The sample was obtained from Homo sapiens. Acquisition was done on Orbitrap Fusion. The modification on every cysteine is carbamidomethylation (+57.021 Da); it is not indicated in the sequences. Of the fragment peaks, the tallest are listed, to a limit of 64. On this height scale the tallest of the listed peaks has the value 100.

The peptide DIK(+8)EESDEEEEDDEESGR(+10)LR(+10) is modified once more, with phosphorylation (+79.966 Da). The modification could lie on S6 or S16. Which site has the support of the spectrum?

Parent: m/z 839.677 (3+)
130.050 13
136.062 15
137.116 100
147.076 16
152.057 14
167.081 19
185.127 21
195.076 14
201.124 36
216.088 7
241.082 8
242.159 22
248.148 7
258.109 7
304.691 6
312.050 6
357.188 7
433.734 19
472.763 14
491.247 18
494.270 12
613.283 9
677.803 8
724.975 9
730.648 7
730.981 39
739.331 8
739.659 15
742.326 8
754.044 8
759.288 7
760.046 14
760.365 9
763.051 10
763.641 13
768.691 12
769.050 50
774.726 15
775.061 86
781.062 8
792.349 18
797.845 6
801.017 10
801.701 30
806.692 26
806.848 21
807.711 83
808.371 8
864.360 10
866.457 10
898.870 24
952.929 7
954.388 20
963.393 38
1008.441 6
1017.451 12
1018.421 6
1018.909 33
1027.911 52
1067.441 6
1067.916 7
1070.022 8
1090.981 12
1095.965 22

Modification site S6, peptide DIK(+8)EES(ph)DEEEEDDEESGR(+10)LR(+10). Judged by y7 2+ at 433.734, y8 2+ at 491.247 and y13 2+ at 806.848, the fit is to S6 and not to S16.

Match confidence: 0.99
Assignments: 185.127 y1; 201.124 a2; 304.691 y5 2+; 433.734 y7 2+; 491.247 y8 2+; 494.270 b4; 613.283 y10 2+; 677.803 y11 2+; 742.326 y12 2+; 763.641 y18 3+; 797.845 y13-H2O 2+; 806.848 y13 2+; 864.360 y14 2+; 866.457 y7; 898.870 y15-H3PO4 2+; 963.393 y16-H3PO4 2+; 1027.911 y17-H3PO4 2+; 1095.965 y18-H3PO4 2+